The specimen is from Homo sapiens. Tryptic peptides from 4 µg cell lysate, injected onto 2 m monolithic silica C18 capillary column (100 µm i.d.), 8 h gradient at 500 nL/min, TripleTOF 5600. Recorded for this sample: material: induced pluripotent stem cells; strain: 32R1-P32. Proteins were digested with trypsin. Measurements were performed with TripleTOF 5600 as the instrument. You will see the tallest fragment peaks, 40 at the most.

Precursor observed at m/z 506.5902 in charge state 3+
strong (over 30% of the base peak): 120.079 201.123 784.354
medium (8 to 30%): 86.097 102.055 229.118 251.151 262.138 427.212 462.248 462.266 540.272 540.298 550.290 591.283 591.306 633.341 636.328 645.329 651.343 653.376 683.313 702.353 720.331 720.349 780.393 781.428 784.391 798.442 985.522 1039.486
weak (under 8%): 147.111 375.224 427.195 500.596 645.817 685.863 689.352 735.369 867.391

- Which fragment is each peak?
  147.111 (y1+ +K) | 262.138 (y2+ +D) | 375.224 (y3+ +L) | 462.248 (y4+ +S) | 591.306 (y5+ +E) | 720.349 (y6+ +E) | 867.391 (y7+ +F) | 1039.486 (y9+ +AT) | 645.329 (y11++ +LH) | 229.118 (b2+ +DI) | 550.290 (b5+ +LHA) | 651.343 (b6+ +T) | 636.328 (y11-H2O++) | 633.341 (b6-H2O+) | 780.393 (b7-H2O+) | 201.123 (a2+) | 251.151 (int(LH)) | 86.097 (immonium L/I) | 102.055 (immonium E) | 120.079 (immonium F)

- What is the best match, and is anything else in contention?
  DILHATFEESLDK
Certainty: 0.99
Runners-up: nothing close

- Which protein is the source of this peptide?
  General transcription factor 3C polypeptide 1 (GTF3C1, Q12789), residues 1299 to 1311.

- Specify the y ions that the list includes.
  y1, y2, y3, y4, y5, y6, y7, y9 and y11.

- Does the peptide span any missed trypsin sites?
  No site was missed.